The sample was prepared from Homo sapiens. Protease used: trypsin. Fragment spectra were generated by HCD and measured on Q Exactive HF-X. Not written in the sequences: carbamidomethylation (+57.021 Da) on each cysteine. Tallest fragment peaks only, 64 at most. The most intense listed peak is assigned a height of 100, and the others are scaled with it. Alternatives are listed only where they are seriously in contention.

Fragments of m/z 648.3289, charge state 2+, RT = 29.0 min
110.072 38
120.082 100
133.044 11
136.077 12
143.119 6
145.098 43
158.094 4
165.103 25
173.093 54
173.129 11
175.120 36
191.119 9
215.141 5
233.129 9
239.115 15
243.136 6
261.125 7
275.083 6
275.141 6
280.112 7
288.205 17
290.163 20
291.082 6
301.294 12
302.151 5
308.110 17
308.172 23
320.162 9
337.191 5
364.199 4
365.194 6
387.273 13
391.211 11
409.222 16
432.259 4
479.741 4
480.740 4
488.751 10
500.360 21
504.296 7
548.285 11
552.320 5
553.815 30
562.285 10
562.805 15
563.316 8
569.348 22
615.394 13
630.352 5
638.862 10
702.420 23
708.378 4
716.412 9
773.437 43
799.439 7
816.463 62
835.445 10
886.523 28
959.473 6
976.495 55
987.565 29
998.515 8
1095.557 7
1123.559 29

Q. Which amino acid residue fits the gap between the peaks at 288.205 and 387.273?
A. The gap equals 99.068 and corresponds to valine (V), which has a residue mass of 99.068.

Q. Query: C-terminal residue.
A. R = arginine.

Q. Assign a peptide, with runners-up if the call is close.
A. TAFCNSDLVIR
How sure: firm

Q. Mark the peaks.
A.
- F immonium, 120.082
- y7+, 816.463
- y8+, 976.495
- b2+, 173.093
- a2+, 145.098
- y1+, 175.120
- y9+, 1123.559
- y6+, 702.420
- y4+, 500.360
- y2+, 288.205
- FC internal, 308.110
- y3+, 387.273
- C(cam) immonium, 133.044
- y8++, 488.751
- y9++, 562.285
- b3+, 320.162
- FC-CO internal, 280.112
- y7-NH3+, 799.439
- y8-NH3+, 959.473
- CN internal, 275.083
- b3-H2O+, 302.151
- y8-H2O++, 479.741
- y1-NH3+, 158.094

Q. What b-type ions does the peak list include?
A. b2 and b3.